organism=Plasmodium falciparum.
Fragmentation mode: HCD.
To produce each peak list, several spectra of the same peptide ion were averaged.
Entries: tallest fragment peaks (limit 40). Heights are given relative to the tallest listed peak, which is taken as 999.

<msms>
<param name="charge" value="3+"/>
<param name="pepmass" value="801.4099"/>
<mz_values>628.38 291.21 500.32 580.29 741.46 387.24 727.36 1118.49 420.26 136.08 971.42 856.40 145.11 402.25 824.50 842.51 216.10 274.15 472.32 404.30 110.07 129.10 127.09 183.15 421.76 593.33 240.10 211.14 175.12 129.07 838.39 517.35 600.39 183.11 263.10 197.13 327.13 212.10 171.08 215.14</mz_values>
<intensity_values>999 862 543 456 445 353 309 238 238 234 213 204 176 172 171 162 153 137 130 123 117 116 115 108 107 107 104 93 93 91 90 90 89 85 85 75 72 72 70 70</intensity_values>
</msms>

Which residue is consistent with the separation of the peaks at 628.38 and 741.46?
Taking the difference yields 113.08, in agreement with leucine or isoleucine (L/I), residue mass 113.08.

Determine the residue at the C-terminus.
The residue is lysine (K).

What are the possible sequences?
(+144.10)-ELIQLTSQQVFDEFC(+57.02)EK(+144.10) (confident, 99%)

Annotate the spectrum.
cleaved tag 145.11
int(LT-H2O) 197.13
int(LT) 215.14
int(SQ) 216.10
int(FD) 263.10
b1 274.15
y1 291.21
b2 387.24
y2-H2O 402.25
y2 420.26
a3 472.32
b3 500.32
y3 580.29
a4 600.39
b4 628.38
y4 727.36
b5 741.46
b6-H2O 824.50
y5-H2O 838.39
b6 842.51
y5 856.40
y6 971.42
y7 1118.49

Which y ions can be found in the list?
y1, y2, y3, y4, y5, y6 and y7.

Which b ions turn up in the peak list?
b1, b2, b3, b4, b5 and b6.

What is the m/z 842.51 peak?
That's b6 at m/z 842.51, in other words the first 6 residues (ELIQLT), charge 1+.